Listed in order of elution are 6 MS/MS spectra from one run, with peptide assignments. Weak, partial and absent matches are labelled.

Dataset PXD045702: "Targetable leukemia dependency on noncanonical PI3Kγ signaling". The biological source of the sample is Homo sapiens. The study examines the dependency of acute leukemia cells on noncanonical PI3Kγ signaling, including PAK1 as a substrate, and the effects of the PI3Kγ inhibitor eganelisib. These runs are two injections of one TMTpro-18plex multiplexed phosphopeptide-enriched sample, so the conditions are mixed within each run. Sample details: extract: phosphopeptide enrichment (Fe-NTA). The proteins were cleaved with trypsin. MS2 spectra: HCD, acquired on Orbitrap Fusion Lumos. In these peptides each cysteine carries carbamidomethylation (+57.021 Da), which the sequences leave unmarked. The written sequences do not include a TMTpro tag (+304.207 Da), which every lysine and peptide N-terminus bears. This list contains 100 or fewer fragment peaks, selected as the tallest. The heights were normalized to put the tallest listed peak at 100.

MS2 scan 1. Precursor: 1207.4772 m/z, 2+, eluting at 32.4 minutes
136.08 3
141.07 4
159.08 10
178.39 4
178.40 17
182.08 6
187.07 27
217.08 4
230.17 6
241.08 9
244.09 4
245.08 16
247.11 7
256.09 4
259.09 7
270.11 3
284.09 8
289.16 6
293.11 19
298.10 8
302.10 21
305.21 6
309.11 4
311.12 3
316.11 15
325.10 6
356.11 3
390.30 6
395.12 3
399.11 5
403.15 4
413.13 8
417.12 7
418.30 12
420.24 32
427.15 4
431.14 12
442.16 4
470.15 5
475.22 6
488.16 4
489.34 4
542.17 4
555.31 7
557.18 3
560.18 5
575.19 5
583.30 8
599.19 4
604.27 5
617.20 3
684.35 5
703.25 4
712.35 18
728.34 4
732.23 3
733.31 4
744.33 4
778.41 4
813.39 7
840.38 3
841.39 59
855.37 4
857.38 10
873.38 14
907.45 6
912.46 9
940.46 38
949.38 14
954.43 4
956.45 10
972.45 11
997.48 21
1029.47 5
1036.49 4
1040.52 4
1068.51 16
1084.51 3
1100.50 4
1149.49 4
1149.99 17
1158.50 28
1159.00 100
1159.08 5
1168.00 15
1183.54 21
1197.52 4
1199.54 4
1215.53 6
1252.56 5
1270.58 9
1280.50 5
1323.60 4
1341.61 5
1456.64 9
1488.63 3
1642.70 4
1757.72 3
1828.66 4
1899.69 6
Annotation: 289.16 (y3); 305.21 (cleaved tag); 390.30 (a1); 418.30 (b1); 475.22 (y5); 489.34 (b2); 604.27 (y6); 733.31 (y7); 778.41 (b4); 907.45 (b5); 949.38 (y9); 1036.49 (b6); 1158.50 (parent-H3PO4^2+); 1280.50 (y12-H3PO4)
First choice: IACEEEFS[+79.9663]DSEEEGEGGR [0.90]
Chemical formula: C88[13C]7H146N23[15N]2O44PS; Precursor error: -7.9 ppm; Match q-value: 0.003; Protein match: Histone deacetylase 1 (HDAC1, Q13547); Location: 414-431

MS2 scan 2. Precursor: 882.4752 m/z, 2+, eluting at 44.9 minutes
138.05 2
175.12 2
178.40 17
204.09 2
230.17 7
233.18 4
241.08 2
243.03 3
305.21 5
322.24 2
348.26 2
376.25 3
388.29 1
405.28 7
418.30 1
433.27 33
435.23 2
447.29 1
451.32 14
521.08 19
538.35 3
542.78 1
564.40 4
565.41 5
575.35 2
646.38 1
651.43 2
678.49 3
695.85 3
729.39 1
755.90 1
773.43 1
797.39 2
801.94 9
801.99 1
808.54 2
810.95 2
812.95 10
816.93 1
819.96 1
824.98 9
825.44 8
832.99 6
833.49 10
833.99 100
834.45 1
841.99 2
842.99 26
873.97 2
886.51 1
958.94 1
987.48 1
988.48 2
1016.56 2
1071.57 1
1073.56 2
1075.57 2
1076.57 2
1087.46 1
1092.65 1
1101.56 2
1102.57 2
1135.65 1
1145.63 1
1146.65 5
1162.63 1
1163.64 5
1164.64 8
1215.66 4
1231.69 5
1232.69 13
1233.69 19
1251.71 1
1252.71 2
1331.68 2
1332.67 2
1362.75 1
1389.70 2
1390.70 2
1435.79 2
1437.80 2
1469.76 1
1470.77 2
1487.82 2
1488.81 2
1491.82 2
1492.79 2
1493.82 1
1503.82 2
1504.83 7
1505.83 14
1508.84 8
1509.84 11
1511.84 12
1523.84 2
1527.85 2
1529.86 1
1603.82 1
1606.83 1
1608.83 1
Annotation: 305.21 (cleaved tag); 348.26 (a1); 376.25 (b1); 447.29 (b2); 451.32 (y1); 538.35 (y2); 575.35 (b3); 646.38 (b4); 651.43 (y3)
First choice: AAQAGS[+79.9663]LEISK as its M+1 isotope [0.35] / AAQ[+0.9840]AGS[+79.9663]LEISK [0.05] / anything else [0.60]

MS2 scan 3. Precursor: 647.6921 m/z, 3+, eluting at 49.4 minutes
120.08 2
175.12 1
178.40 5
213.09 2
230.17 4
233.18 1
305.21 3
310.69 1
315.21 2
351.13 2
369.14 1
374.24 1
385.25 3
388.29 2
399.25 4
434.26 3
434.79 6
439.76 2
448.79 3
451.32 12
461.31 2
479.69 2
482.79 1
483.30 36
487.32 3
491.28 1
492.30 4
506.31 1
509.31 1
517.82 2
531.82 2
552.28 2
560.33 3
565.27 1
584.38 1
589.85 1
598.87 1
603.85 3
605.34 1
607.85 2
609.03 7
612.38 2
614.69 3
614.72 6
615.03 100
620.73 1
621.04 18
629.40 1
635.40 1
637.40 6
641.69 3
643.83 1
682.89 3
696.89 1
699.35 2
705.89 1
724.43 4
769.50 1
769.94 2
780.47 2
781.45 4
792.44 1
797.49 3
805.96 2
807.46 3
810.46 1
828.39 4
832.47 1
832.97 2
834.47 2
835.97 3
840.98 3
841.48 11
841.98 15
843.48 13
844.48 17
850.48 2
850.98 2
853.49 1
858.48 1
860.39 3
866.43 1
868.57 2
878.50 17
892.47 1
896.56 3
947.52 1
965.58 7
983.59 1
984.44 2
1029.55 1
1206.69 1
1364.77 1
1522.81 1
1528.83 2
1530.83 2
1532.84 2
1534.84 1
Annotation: 305.21 (cleaved tag); 310.69 (y2-NH3^2+); 315.21 (b3^2+); 399.25 (b5^2+); 439.76 (y5^2+); 448.79 (b6^2+); 451.32 (y1); 461.31 (b1); 483.30 (b7-H3PO4^2+); 531.82 (b8-H3PO4^2+); 560.33 (b9-H3PO4^2+); 603.85 (b10-H3PO4^2+); 607.85 (y9-H3PO4^2+); 612.38 (b3-NH3); 615.03 (parent-H3PO4^3+); 629.40 (b3); 637.40 (y2); 641.69 (parent-H2O^3+); 643.83 (b10-H2O^2+); 696.89 (b11-H3PO4^2+); 724.43 (y3); 769.50 (a5); 780.47 (b5-NH3); 781.45 (y4); 797.49 (b5); 868.57 (a6); 878.50 (y5); 896.56 (b6); 947.52 (y6-H3PO4); 965.58 (b7-H3PO4); 1206.69 (b10-H3PO4)
First choice: RPAPAVS[+79.9663]PGSWK [0.99]
Chemical formula: C73[13C]14H140N19[15N]4O24P; Precursor error: +0.7 ppm; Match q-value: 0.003; Protein match: Chromosome alignment-maintaining phosphoprotein 1 (CHAMP1, Q96JM3); Location: 302-313

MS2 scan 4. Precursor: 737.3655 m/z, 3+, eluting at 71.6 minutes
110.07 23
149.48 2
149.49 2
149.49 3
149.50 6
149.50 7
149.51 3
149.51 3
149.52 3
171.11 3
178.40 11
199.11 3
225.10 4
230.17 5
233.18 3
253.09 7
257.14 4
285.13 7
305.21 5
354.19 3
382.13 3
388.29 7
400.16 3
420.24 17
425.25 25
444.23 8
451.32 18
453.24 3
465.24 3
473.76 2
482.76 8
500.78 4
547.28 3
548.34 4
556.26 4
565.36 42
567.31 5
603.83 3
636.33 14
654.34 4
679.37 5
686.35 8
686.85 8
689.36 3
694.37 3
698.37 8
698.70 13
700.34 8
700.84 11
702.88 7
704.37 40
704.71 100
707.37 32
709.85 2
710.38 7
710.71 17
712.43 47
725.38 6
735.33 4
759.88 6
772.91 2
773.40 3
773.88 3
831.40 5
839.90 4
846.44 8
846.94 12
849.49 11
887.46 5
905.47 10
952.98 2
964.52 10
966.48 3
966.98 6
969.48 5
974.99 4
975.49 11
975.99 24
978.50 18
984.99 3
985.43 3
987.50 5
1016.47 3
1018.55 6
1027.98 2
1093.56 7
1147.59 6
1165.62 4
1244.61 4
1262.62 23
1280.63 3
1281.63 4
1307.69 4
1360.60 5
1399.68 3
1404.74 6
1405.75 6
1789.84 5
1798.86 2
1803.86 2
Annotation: 110.07 (imm. H); 171.11 (internal-PT-CO); 199.11 (internal-PT); 225.10 (internal-DH-CO); 253.09 (internal-DH); 257.14 (internal-HF-CO); 285.13 (internal-HF); 305.21 (cleaved tag); 382.13 (internal-EDH); 400.16 (internal-DHF); 420.24 (b1); 425.25 (y4^2+); 451.32 (y1); 473.76 (y5-H2O^2+); 482.76 (y5^2+); 547.28 (y6^2+); 548.34 (y2-NH3); 556.26 (internal-PTLED); 565.36 (y2); 567.31 (b2); 603.83 (y7^2+); 636.33 (b3-H3PO4); 654.34 (y8^2+); 700.34 (b10-H3PO4^2+); 700.84 (b10-H3PO4^2+ isotope); 702.88 (y9^2+); 704.37 (parent-H3PO4^3+); 704.71 (parent-H3PO4^3+ isotope); 707.37 (b4-H3PO4); 712.43 (y3); 772.91 (y11-H3PO4^2+); 773.40 (y11-H3PO4^2+ isotope); 773.88 (b11-H3PO4^2+); 846.44 (y12-H3PO4^2+); 846.94 (y12-H3PO4^2+ isotope); 849.49 (y4); 905.47 (b6-H3PO4); 964.52 (y5); 985.43 (b6-H2O); 1018.55 (b7-H3PO4); 1093.56 (y6); 1147.59 (b8-H3PO4); 1262.62 (b9-H3PO4); 1307.69 (y8); 1360.60 (b9); 1399.68 (b10-H3PO4); 1404.74 (y9); 1405.75 (y9 isotope); 1789.84 (y12)
First choice: DFS[+79.9663]APTLEDHFNK as its M+1 isotope [0.99]
Chemical formula: C84[13C]14H148N19[15N]4O32P; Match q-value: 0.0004; Protein match: Microfibrillar-associated protein 1 (MFAP1, P55081); Location: 359-371

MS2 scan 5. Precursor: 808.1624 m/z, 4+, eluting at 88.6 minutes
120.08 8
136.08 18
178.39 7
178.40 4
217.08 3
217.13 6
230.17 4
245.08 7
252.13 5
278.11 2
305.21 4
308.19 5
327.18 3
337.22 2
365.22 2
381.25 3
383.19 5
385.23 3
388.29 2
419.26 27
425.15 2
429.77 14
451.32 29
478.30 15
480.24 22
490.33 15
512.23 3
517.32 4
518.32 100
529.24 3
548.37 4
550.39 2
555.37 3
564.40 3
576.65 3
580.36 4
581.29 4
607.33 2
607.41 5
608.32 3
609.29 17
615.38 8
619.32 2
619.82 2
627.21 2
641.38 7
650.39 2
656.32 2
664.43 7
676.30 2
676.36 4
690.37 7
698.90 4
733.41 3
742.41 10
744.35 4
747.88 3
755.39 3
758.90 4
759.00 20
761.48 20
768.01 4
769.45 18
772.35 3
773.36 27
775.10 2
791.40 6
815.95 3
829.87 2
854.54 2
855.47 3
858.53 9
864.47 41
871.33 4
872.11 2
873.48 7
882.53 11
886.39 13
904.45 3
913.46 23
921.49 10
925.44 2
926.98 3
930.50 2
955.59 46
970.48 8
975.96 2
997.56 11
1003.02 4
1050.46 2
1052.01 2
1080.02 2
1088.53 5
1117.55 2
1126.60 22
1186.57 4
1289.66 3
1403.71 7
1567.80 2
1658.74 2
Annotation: 120.08 (imm. F); 136.08 (imm. Y); 217.08 (internal-DE-CO); 245.08 (internal-DE); 252.13 (internal-PPG); 278.11 (internal-YN); 305.21 (cleaved tag); 365.22 (internal-PPGL); 381.25 (y5^2+); 383.19 (internal-PGLD); 419.26 (b1); 425.15 (internal-SRT[+79.9663]); 429.77 (y6^2+); 451.32 (y1); 478.30 (y7^2+); 480.24 (internal-PPGLD); 490.33 (a2); 512.23 (internal-PGLDE); 518.32 (b2); 550.39 (y2); 607.41 (y3); 609.29 (internal-PPGLDE); 615.38 (b3); 641.38 (y10-H3PO4^2+); 664.43 (y4); 690.37 (y10^2+); 698.90 (y11-H3PO4^2+); 742.41 (y12-H3PO4^2+); 747.88 (y11^2+); 761.48 (y5); 769.45 (b5); 791.40 (y12^2+); 815.95 (y13-H3PO4^2+); 854.54 (a6); 858.53 (y6); 864.47 (y14-H3PO4^2+); 882.53 (b6); 913.46 (y14^2+); 921.49 (y15-H3PO4^2+); 955.59 (y7); 970.48 (y15^2+); 997.56 (b7); 1003.02 (y16-H3PO4^2+); 1052.01 (y16^2+); 1088.53 (b17-H3PO4^2+); 1126.60 (b8); 1289.66 (b9); 1403.71 (b10)
First choice: NVPPGLDEYNPFSDSRT[+79.9663]PPPGGVK as its M+1 isotope [0.60] / NVPPGLDEYNPFSDS[+79.9663]RTPPPGGVK as its M+1 isotope [0.40]
Protein match: Secretory carrier-associated membrane protein 1 (SCAMP1, O15126); Location: 29-52

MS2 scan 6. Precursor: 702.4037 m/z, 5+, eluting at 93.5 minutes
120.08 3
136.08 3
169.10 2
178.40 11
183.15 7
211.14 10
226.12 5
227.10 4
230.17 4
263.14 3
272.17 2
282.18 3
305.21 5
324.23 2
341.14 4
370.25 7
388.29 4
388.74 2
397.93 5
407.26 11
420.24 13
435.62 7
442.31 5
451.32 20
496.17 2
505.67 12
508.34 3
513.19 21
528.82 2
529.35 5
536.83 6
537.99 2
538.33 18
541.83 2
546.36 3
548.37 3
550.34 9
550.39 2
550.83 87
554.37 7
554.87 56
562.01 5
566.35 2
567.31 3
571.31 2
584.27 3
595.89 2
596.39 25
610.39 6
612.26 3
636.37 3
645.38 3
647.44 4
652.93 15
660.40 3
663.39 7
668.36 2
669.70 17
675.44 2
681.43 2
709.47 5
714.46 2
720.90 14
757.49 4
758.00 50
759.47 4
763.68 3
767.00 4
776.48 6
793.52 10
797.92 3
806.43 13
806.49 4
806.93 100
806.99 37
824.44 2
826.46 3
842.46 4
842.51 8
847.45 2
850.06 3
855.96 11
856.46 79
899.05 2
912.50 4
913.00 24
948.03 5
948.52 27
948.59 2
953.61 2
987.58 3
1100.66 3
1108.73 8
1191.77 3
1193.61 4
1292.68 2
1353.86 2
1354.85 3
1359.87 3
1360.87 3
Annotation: 120.08 (imm. F); 169.10 (internal-AP); 183.15 (internal-PL-CO); 211.14 (internal-PL); 226.12 (internal-PQ); 282.18 (internal-IAP); 305.21 (cleaved tag); 324.23 (internal-PLI); 341.14 (internal-PQD); 370.25 (y4^3+); 420.24 (b1); 442.31 (y2^2+); 451.32 (y1); 513.19 (internal-PQDGD); 538.33 (y8^3+); 541.83 (b4-H2O^2+); 546.36 (y4-NH3^2+); 550.83 (b4^2+); 554.87 (y4^2+); 562.01 (y9^3+); 567.31 (b2); 596.39 (y5-H3PO4^2+); 612.26 (internal-PQDGDV); 636.37 (y5-H2O^2+); 645.38 (y5^2+); 652.93 (y6-H3PO4^2+); 663.39 (b6^2+); 668.36 (b3); 681.43 (internal-FTK); 709.47 (y7-H3PO4^2+); 720.90 (b7^2+); 758.00 (y8-H3PO4^2+); 759.47 (internal-TKPQ); 793.52 (y9-H3PO4^2+); 797.92 (b9-H2O^2+); 806.93 (b9^2+); 806.99 (y8^2+); 842.51 (y9^2+); 847.45 (b10-H2O^2+); 850.06 (y10-H3PO4^2+); 856.46 (b10^2+); 899.05 (y10^2+); 913.00 (b11^2+); 948.52 (b12^2+); 1100.66 (b4); 1108.73 (y4); 1191.77 (y5-H3PO4)
First choice: N[+0.9840]FTKPQDGDVIAPLIT[+79.9663]PQKK [0.90]
Chemical formula: C132[13C]28H264N29[15N]8O46P; Precursor error: -2.1 ppm; Protein match: Deoxynucleoside triphosphate triphosphohydrolase SAMHD1 (SAMHD1, Q9Y3Z3); Location: 577-596